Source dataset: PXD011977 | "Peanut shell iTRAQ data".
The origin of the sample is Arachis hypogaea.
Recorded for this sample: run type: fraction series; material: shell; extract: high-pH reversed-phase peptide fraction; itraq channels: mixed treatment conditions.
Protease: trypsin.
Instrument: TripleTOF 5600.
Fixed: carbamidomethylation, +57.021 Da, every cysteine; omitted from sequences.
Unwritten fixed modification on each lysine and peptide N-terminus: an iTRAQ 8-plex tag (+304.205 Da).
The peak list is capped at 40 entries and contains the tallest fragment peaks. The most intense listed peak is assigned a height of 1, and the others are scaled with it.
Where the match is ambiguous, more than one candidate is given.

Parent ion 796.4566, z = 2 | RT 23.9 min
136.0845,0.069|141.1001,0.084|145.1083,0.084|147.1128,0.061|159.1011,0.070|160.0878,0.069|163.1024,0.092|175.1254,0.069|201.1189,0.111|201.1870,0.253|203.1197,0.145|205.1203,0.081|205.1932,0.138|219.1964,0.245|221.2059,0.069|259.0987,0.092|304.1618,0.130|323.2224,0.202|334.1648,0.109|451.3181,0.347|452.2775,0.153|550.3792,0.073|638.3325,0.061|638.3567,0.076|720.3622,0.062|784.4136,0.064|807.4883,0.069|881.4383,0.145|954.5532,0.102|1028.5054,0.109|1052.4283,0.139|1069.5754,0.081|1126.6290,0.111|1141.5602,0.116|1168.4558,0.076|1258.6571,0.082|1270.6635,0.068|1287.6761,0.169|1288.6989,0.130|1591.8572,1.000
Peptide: FADENFIK, probability 99%
Elemental formula: C60[13C]14H114N16[15N]2O20
Monoisotopic mass: 1590.8867 Da
Explained intensity: 19%
Bonds covered: 6 of 7
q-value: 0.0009
Marked peaks: [(451.3181, "y1"), (954.5532, "y5"), (1069.5754, "y6"), (452.2775, "b1"), (638.3567, "b3"), (881.4383, "b5"), (1028.5054, "b6")]